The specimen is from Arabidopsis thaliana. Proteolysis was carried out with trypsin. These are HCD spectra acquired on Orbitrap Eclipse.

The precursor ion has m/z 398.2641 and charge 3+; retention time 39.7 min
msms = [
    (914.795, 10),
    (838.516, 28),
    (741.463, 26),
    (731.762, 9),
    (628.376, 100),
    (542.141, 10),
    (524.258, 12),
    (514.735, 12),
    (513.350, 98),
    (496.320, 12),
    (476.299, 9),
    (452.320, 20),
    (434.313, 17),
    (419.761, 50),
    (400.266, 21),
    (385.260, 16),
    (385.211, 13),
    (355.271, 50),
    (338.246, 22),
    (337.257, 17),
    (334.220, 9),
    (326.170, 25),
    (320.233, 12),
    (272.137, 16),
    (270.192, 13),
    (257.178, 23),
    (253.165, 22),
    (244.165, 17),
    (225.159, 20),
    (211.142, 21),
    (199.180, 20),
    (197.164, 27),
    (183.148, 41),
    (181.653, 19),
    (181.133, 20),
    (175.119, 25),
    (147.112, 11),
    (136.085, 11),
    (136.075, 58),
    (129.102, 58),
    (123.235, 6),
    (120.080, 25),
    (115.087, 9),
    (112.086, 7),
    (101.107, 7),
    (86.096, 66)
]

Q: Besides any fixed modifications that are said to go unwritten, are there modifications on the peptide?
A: No, there is none to report.

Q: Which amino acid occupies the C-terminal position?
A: The residue is lysine (K).

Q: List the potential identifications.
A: KLLPLDLRPK
Match confidence: very strong

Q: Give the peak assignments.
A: Imm-L/I at 86.096 | a(1) at 101.107 | Imm-R-NH3 at 112.086 | y(1)-H2O at 129.102 | y(1) at 147.112 | int. LP-CO at 183.148 | int. LP at 211.142 | b(2)-NH3 at 225.159 | y(2) at 244.165 | y(4)++ at 257.178 | int. LR at 270.192 | int. PLD at 326.170 | b(3)-H2O at 337.257 | b(3)-NH3 at 338.246 | b(3) at 355.271 | y(3) at 400.266 | y(7)++ at 419.761 | b(4)-H2O at 434.313 | b(4) at 452.320 | y(8)++ at 476.299 | y(4)-NH3 at 496.320 | y(4) at 513.350 | y(5) at 628.376 | y(6) at 741.463 | y(7) at 838.516

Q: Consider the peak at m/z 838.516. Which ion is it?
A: For m/z 838.516, the assignment is y(7): the last 7 residues (PLDLRPK), charge 1+.

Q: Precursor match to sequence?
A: Error +0.1 ppm vs. calculated m/z 398.2641.

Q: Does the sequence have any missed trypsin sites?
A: 1 missed, following K1.